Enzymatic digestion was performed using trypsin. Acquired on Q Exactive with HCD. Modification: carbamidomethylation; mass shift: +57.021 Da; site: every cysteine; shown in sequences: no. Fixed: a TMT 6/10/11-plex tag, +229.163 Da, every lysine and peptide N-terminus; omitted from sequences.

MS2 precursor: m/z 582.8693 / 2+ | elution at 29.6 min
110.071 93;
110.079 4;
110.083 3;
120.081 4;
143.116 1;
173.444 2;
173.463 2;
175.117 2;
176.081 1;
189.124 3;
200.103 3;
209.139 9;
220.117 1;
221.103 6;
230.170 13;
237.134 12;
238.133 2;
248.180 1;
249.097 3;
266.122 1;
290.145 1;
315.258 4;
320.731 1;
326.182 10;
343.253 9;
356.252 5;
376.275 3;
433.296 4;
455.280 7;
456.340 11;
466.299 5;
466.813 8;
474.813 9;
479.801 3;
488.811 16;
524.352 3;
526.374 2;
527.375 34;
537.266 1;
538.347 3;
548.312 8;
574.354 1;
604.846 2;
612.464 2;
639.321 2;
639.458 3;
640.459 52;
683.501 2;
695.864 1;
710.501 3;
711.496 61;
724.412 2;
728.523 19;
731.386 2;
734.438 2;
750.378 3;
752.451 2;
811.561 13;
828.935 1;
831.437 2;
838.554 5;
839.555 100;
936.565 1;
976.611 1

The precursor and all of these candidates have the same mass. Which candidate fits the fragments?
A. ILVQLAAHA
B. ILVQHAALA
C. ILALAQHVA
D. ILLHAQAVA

Option C. Matched b and y ions: 3 for A, 3 for B, 11 for C and 6 for D.

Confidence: 0.99
Explained peaks:
m/z 110.07: immonium H
m/z 189.12: y2
m/z 200.10: internal AQ
m/z 209.14: internal HV-CO
m/z 230.17: intact tag
m/z 237.13: internal HV
m/z 266.12: internal QH
m/z 315.26: a1
m/z 326.18: y3
m/z 343.25: b1
m/z 456.34: b2
m/z 479.80: b7-H2O(2+)
m/z 488.81: b7(2+)
m/z 527.38: b3
m/z 538.35: b8(2+)
m/z 574.35: p-NH3(2+)
m/z 612.46: a4
m/z 640.46: b4
m/z 683.50: a5
m/z 711.50: b5
m/z 811.56: a6
m/z 839.56: b6
m/z 976.61: b7